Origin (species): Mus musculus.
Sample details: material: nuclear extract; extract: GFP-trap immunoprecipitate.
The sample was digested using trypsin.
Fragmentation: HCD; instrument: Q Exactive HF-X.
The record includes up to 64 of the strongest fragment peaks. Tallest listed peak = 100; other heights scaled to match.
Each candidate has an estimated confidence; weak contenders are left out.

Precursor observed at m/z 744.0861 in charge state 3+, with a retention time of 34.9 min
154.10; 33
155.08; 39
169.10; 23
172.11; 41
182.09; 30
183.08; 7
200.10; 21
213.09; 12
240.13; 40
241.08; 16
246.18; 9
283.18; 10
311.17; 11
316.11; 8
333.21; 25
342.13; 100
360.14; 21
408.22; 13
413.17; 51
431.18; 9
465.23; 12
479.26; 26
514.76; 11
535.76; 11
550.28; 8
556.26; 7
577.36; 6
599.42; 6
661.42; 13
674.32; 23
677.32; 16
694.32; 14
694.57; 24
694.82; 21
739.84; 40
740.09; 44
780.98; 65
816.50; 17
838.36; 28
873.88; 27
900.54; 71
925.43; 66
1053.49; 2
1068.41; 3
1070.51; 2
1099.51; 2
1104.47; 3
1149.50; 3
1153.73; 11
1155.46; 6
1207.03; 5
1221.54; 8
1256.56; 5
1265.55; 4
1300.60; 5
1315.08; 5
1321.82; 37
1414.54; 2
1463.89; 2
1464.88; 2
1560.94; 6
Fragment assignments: b(3)-18 = 342.13, y(18)(2+) = 900.54, y(15)(2+) = 780.98, b(4)-18 = 413.17, internal-APA = 240.13, y(12) = 1321.82, internal-PAAPAA = 479.26, b(3) = 360.14, y(16)(2+) = 816.50, b(2)-18 = 241.08, y(12)(2+) = 661.42, internal-PAAPA = 408.22, y(10) = 1153.73, internal-APAA = 311.17, b(4) = 431.18, y(5) = 599.42, y(15) = 1560.94, y(10)(2+) = 577.36, y(14)+i = 1464.88, y(14) = 1463.89
First choice: [+42.0106]-SETAPAAPAAPAPVEKTPVKKK - very likely
Modified residues: acetylation on the N-terminus | Formula: C100H168N26O31 | Monoisotopic mass: 2229.2369 Da | Mass error: -0.2 ppm | Cleavages seen: 8 of 21 | Source protein: Histone H1.3 (H1-3, P43277) | Residues: 2-23 | Observed mass: 2229.236 Da